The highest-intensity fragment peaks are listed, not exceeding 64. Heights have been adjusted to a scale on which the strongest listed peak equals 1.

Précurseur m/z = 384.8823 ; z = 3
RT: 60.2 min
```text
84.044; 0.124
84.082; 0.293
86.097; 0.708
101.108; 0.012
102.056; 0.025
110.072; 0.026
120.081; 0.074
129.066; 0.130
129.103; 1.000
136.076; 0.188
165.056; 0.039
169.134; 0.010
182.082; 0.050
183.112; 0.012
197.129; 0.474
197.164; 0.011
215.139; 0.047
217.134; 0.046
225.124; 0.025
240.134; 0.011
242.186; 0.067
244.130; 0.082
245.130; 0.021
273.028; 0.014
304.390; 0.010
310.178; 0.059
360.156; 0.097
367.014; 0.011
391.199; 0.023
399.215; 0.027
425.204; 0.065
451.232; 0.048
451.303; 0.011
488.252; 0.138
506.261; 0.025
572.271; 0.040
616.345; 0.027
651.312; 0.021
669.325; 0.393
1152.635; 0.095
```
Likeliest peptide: EIIKPFDKY
Estimated confidence: high
Next best: -
Molecular formula: C56H85N11O15
Theoretical neutral mass: 1151.6227 Da
Matched intensity: 55%
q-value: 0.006
Protein: SURP and G-patch domain-containing protein 2 (SUGP2, Q8IX01)
Protein positions: 420-428
Species: Homo sapiens
Observed mass: 1151.625 Da
Order not shown by the fragments: E1-I3
Ion assignments: 182.082 -> y1+; 310.178 -> y2+; 425.204 -> y3+; 572.271 -> y4+; 669.325 -> y5+; 399.215 -> y6++; 651.312 -> y5-H2O+; 225.124 -> b2-H2O+; 102.056 -> a1+; 215.139 -> a2+; 1152.635 -> precursor+; 360.156 -> PFD internal; 391.199 -> FDK internal; 488.252 -> KPFD internal; 84.044 -> immonium E-H2O; 84.082 -> immonium K-NH3; 86.097 -> immonium L/I; 101.108 -> immonium K; 120.081 -> immonium F; 136.076 -> immonium Y

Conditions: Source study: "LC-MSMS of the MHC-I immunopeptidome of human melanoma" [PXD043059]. Organism(s): Homo sapiens. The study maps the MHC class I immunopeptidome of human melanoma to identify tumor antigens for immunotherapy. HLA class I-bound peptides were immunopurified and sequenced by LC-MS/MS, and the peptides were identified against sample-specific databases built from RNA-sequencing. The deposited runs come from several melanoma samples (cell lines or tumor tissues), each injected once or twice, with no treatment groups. Recorded for this sample: extract: MHC class I immunoprecipitated peptides. Note that the peptides were measured with no protease digestion. Acquisition instrument: orbitrap.